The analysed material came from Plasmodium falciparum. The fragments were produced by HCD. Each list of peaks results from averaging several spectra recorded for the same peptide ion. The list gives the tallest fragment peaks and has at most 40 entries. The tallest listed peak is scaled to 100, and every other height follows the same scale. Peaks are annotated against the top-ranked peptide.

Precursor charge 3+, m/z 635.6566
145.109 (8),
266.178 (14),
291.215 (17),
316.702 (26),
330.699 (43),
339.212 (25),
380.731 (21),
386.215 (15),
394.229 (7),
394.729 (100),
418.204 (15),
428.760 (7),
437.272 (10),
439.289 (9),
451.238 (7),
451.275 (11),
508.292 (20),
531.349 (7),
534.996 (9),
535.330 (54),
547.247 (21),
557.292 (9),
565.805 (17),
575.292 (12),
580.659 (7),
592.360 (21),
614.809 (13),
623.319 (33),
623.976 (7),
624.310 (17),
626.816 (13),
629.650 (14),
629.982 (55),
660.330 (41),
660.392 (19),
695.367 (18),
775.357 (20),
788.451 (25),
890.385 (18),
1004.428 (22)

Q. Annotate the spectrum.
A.
y3 +NER 418.204
y4 +E 547.247
y5 +L 660.330
y6 +D 775.357
y7 +D 890.385
y8 +N 1004.428
b2 +[iTRAQ4plex]-K[iTRAQ4plex]N 531.349
b2++ 266.178
b3 +E 660.392
b3++ 330.699
b4 +Q 788.451
b4++ 394.729
b5++ +I 451.275
b6++ +N 508.292
b7++ +D 565.805
b8++ +D 623.319
b4-NH3++ 386.215
b7-NH3++ 557.292
b8-NH3++ 614.809
precursor-H2O+++ 629.650
precursor-NH3+++ 629.982
whole tag 145.109

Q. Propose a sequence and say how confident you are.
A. [iTRAQ4plex]-K[iTRAQ4plex]NEQINDDLENER
P(correct): 99%

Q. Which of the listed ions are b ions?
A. b2, b3, b4, b5, b6, b7 and b8.

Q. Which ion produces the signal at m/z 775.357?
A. The peak at m/z 775.357 is the ion y6, which here means the last 6 residues (DLENER), charge 1+.

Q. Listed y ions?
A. y3, y4, y5, y6, y7 and y8.